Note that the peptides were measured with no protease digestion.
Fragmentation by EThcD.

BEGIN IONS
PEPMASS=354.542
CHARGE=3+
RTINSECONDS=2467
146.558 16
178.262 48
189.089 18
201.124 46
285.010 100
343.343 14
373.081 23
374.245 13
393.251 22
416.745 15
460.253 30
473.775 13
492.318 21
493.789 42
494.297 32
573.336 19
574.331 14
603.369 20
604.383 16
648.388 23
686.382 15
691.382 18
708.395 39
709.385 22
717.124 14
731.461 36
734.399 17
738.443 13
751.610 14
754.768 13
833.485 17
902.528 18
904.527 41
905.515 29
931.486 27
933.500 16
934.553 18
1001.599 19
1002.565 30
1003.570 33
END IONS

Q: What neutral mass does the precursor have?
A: 1060.604 Da, where the mass equals 3 times (m/z − 1.00728).

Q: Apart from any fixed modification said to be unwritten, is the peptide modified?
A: None.

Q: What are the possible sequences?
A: EQGKIFIAR
Confidence: probable

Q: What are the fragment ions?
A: 374.245 (y6++); 460.253 (c4); 573.336 (c5); 603.369 (z5); 604.383 (z5+H); 731.461 (z6); 833.485 (c7); 904.527 (c8)

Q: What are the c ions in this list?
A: c4, c5, c7 and c8.

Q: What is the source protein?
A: Sterol O-acyltransferase 1 (SOAT1, P35610), residues 117 to 125.

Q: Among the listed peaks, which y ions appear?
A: y6.